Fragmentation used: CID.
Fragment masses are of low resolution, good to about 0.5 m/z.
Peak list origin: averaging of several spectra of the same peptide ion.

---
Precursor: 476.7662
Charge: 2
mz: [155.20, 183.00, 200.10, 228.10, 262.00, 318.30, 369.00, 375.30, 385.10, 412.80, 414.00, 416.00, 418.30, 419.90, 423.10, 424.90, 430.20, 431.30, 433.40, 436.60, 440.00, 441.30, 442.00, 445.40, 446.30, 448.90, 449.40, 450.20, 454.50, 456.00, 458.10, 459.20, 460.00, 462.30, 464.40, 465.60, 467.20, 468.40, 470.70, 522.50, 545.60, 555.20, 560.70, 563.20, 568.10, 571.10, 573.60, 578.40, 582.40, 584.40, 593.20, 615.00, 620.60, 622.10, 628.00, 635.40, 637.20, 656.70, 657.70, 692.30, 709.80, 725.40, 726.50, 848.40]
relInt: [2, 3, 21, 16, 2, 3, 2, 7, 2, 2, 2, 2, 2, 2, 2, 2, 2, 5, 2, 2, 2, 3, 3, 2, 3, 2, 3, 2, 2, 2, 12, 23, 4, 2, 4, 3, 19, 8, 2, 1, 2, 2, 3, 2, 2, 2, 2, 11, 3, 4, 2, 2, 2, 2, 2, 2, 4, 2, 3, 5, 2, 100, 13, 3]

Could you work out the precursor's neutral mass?
Taking the proton mass 1.00728 off the m/z and then multiplying by 2 gives 951.518 Da.

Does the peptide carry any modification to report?
Nope.

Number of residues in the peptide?
9 residues.

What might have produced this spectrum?
NIFFIGGGK (prob. 0.99)

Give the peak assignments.
725.40	y7+
200.10	a2+
228.10	b2+
726.50	y7+ 13C
578.40	y6+
375.30	b3+
692.30	b6+
431.30	y5+
318.30	y4+
419.90	y8++

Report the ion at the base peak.
The peak at m/z 725.40 comes from y7+, that is, the last 7 residues (FFIGGGK), charge 1+.